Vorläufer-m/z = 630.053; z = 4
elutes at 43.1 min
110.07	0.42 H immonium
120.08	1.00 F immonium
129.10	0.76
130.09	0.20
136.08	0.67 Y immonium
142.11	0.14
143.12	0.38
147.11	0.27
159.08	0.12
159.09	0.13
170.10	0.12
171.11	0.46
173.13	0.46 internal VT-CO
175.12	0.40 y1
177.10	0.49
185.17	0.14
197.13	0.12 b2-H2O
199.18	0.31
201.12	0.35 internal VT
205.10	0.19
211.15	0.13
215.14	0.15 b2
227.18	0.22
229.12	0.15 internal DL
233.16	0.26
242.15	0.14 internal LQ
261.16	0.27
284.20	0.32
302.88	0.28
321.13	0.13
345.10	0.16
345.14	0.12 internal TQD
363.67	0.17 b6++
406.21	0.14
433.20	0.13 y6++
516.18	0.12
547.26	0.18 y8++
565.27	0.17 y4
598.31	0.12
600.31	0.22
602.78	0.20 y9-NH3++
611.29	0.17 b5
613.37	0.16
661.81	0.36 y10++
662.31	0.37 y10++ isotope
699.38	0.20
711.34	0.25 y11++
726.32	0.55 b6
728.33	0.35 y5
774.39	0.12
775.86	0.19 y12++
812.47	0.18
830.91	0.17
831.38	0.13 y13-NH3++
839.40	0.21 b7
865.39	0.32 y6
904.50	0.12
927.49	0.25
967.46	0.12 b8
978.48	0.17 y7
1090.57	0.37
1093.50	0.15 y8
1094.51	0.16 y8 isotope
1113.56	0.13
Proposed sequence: ITHMQDLQEVTQDLHYENFR (prob. 99%)
Mods: none | Calculated mass: 2516.1754 Da | Bond coverage: 13 of 19 | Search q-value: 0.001 | Organism: Homo sapiens | Neutral mass: 2516.183 Da | Peptide ends: one end was not made by the enzyme

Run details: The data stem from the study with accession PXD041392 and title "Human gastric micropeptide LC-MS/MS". The sample was sourced from Homo sapiens. Protein cleavage by trypsin. The fragmentation method was HCD, and the measurements were made on Orbitrap Fusion Lumos.